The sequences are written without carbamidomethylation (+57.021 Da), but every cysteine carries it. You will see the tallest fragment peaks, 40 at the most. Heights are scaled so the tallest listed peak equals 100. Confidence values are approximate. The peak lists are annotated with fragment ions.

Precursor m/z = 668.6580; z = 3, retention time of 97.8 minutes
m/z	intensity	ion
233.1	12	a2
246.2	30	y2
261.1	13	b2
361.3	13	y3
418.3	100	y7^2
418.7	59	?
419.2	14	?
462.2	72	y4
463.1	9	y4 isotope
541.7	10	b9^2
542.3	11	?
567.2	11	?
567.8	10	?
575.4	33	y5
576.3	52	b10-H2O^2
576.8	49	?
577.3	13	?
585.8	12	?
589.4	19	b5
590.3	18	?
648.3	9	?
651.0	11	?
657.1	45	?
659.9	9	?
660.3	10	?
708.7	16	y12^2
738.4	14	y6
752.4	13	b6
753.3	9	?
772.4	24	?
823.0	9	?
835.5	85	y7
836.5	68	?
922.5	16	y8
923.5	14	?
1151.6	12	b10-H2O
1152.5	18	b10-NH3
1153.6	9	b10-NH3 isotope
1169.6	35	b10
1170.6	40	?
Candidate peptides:
- IFTNLYNDTSPYLTDAR (confidence 99%)
Elemental formula: C90H134N22O30 | Calculated monoisotopic mass: 2002.9636 Da | Cleavages seen: 10 of 16 | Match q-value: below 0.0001 | From protein: NADH dehydrogenase [ubiquinone] flavoprotein 1, mitochondrial (AB1Y20_008439, A0AB34IT19) | Location: 39-55 | Organism: Prymnesium parvum | Observed mass: 2002.952 Da

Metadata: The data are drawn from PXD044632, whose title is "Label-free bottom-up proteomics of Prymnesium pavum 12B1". Sampled organism(s): Prymnesium parvum. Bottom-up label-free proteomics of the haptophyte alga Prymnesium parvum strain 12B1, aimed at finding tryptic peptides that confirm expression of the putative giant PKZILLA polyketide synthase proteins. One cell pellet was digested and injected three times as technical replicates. Recorded for this sample: strain: 12B1; material: lyophilized cell pellet; extract: tryptic peptides (urea/SDS lysate). Proteolytic enzyme: trypsin. These are CID spectra acquired on Orbitrap Fusion. MS2 resolution: low (0.5 m/z tolerance).